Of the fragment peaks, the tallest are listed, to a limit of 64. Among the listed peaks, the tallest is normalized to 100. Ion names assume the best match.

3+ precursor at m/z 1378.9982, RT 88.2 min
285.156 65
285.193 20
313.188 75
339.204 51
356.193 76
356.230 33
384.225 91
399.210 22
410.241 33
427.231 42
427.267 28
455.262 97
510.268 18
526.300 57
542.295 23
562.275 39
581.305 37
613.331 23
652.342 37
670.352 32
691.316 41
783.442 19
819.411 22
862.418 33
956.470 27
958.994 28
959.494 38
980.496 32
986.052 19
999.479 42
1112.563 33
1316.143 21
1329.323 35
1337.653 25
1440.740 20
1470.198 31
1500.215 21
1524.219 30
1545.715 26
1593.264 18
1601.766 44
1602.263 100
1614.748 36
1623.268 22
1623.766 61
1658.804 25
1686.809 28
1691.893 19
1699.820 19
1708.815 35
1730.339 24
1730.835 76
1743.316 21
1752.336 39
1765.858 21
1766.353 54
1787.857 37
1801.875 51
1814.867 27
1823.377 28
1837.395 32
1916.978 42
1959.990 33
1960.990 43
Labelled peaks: no assignments
Candidate peptides: no peptide assigned

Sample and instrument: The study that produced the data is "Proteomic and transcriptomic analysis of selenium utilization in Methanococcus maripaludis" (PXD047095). The analysed material came from Methanococcus maripaludis. The sample: strain: JJ (DSM 2067); genome: CP026606; material: cells; medium: McSe medium. Proteins were subjected to digestion with trypsin. Instrument used: Q Exactive. Fragmentation used: HCD.